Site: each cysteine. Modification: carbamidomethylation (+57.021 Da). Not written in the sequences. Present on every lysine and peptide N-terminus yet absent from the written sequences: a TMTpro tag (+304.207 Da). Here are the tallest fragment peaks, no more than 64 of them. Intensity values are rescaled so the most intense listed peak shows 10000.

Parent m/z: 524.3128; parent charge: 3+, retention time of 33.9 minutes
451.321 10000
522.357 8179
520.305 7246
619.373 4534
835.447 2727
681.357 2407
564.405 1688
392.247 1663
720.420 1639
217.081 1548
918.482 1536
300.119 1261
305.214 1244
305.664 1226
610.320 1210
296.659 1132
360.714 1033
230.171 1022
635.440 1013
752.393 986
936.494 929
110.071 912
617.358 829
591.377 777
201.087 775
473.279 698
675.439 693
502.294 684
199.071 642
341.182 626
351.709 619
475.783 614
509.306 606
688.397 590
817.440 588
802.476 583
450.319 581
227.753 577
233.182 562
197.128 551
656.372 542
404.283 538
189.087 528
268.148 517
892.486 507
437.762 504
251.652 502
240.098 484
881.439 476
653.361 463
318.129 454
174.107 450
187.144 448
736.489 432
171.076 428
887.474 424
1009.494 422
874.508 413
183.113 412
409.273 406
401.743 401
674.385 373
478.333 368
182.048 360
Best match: SQVTDTLAK - 99%
Chemical formula: C56[13C]14H121N13[15N]4O22
Cleavages seen: 8 of 8
Protein's organism: Homo sapiens
Neutral mass: 1569.917 Da
Ions assigned: 451.321 = y1; 522.357 = y2; 635.440 = y3; 736.489 = y4; 392.247 = b1; 520.305 = b2; 619.373 = b3; 720.420 = b4; 835.447 = b5; 936.494 = b6; 502.294 = b2-H2O; 817.440 = b5-H2O; 918.482 = b6-H2O; 591.377 = a3; 189.087 = TD-CO internal; 199.071 = TD-H2O internal; 217.081 = TD internal; 300.119 = TDT-H2O internal; 318.129 = TDT internal; 305.214 = cleaved tag

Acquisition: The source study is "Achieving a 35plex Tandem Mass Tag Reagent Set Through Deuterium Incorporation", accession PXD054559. Source organism: Homo sapiens. Experimental condition: material: cells. The protein sample was treated with trypsin for digestion. Method used for fragmentation: HCD.